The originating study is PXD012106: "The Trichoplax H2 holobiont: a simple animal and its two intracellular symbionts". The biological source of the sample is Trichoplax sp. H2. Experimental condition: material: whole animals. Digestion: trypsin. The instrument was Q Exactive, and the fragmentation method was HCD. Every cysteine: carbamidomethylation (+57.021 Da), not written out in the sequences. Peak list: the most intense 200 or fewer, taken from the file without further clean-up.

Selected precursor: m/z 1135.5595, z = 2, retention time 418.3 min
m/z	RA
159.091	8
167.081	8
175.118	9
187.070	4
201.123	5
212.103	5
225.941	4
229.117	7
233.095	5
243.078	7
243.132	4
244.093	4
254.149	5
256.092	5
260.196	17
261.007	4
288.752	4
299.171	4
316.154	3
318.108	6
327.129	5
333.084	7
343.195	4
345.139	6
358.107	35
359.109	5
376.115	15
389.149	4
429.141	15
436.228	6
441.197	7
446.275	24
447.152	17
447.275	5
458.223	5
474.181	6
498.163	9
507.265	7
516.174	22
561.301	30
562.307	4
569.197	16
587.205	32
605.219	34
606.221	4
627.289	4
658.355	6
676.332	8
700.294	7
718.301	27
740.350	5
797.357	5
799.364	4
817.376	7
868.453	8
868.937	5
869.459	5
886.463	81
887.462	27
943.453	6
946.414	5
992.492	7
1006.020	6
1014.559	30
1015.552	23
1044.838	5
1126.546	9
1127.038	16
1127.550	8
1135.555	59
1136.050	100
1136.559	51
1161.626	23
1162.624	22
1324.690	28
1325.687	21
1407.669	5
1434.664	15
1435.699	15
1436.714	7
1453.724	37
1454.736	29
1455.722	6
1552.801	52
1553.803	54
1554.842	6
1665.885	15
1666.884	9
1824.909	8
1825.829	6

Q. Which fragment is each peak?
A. 260.196 [y2 +LK]; 446.275 [y3 +W]; 561.301 [y4 +D]; 676.332 [y5 +D]; 886.463 [y7 +PL]; 1014.559 [y8 +K]; 1161.626 [y9 +F]; 1324.690 [y10 +Y]; 1453.724 [y11 +E]; 1552.801 [y12 +V]; 1665.885 [y13 +I]; 376.115 [b3 +EMD]; 447.152 [b4 +A]; 605.219 [b6 +SA]; 718.301 [b7 +I]; 817.376 [b8 +V]; 946.414 [b9 +E]; 868.453 [y7-H2O]; 243.078 [b2-H2O]; 358.107 [b3-H2O]; 429.141 [b4-H2O]; 516.174 [b5-H2O]; 587.205 [b6-H2O]; 700.294 [b7-H2O]; 799.364 [b8-H2O]; 233.095 [a2]; 1126.546 [precursor-H2O²⁺]; 1127.038 [precursor-NH3²⁺]; 1135.555 [precursor²⁺]; 187.070 [internal-DA]; 201.123 [internal-VE-CO]; 229.117 [internal-VE]; 343.195 [internal-ASAI]; 345.139 [internal-DASA]; 441.197 [internal-PLDD]; 159.091 [W immonium]; 359.109 [b3-H2O+i]; 447.275 [y3+i]; 562.307 [y4+i]; 606.221 [b6+i]; 869.459 [y7-H2O+i]; 887.462 [y7+i]; 1136.050 [precursor²⁺+i]; 1136.559 [precursor²⁺+2i]; 1162.624 [y9+i]; 1325.687 [y10+i]; 1454.736 [y11+i]; 1553.803 [y12+i]; 1666.884 [y13+i]

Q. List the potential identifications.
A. EMDASAIVEYFKPLDDWLK, probability 0.99

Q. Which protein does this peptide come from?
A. Angiotensin-converting enzyme (TRIADDRAFT_37492, B3RUA8, Trichoplax adhaerens), residues 1058 to 1076.